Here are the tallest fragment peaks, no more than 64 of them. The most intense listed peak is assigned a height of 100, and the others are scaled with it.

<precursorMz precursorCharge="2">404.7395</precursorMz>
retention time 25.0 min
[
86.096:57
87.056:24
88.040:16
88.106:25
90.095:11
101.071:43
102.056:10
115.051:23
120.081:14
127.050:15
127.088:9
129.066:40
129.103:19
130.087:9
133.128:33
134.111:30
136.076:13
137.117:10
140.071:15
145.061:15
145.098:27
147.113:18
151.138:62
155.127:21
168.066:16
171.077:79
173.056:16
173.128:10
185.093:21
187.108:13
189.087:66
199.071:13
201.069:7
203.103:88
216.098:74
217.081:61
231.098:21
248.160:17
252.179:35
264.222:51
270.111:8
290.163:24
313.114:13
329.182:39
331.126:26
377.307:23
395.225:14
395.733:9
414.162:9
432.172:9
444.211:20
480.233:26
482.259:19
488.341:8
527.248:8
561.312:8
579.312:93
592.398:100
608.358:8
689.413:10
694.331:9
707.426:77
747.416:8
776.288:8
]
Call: TDSQILK[Label:2H(4)]
Confidence: toss-up, 50%
Next best: TDSQLLK[Label:2H(4)] [toss-up, 50%]
Leucine and isoleucine cannot be told apart here.
Measured neutral mass: 807.464 Da
Peak annotations for the leading candidate: 151.138 y1+, 264.222 y2+, 377.307 y3+, 592.398 y5+, 707.426 y6+, 217.081 b2+, 432.172 b4+, 133.128 y1-H2O+, 134.111 y1-NH3+, 488.341 y4-NH3+, 689.413 y6-H2O+, 199.071 b2-H2O+, 414.162 b4-H2O+, 527.248 b5-H2O+, 189.087 a2+, 395.733 precursor-H2O++, 313.114 internal DSQ-H2O, 329.182 internal SQI, 331.126 internal DSQ, 444.211 internal DSQI, 86.096 imm L/I, 88.040 imm D, 101.071 imm Q

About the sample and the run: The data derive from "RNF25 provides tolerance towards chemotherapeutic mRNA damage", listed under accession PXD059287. The analysed material came from Homo sapiens. Sample details: strain: HAP1; material: cells; dose: 5 µM; time: 4 hours; extract: diGly (ubiquitin remnant) peptide enrichment. The proteins had been digested by trypsin. Precursors were fragmented using HCD; instrument: Q Exactive Plus.